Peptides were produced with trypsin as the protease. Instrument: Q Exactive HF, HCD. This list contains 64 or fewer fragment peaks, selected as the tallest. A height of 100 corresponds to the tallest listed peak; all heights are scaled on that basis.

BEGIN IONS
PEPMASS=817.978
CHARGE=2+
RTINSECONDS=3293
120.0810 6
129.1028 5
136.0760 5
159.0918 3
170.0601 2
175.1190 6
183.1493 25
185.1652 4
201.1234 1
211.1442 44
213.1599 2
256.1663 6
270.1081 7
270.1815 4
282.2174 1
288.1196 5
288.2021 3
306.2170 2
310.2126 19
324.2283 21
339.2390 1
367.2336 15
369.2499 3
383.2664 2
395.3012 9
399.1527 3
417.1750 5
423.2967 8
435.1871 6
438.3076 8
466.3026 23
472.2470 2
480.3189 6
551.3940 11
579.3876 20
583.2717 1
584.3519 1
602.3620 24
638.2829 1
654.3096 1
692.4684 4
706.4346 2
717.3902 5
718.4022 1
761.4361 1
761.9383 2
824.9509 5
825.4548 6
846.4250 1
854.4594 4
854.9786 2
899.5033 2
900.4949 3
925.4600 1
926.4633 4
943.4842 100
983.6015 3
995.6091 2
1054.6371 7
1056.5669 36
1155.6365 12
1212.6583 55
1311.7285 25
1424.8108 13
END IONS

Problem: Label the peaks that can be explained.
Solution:
mz,ion
175.1190,y1
288.2021,y2
602.3620,y5
717.3902,y6
846.4250,y7
943.4842,y8
472.2470,y8(2+)
1056.5669,y9
1155.6365,y10
1212.6583,y11
1311.7285,y12
1424.8108,y13
761.4361,y14(2+)
211.1442,b2
324.2283,b3
423.2967,b4
480.3189,b5
579.3876,b6
692.4684,b7
584.3519,y5-18
926.4633,y8-17
306.2170,b3-18
183.1493,a2
395.3012,a4
551.3940,a6
185.1652,LV-28 internal
213.1599,LV internal
256.1663,VGV internal
270.1815,LVG internal
310.2126,PLV internal
367.2336,PLVG internal
369.2499,LVGV internal
466.3026,PLVGV internal
761.9383,y14(2+) 13C

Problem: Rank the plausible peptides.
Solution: IPLVGVIPEDQSVLR
How sure: 0.99

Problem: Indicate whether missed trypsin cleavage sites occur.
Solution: There are none.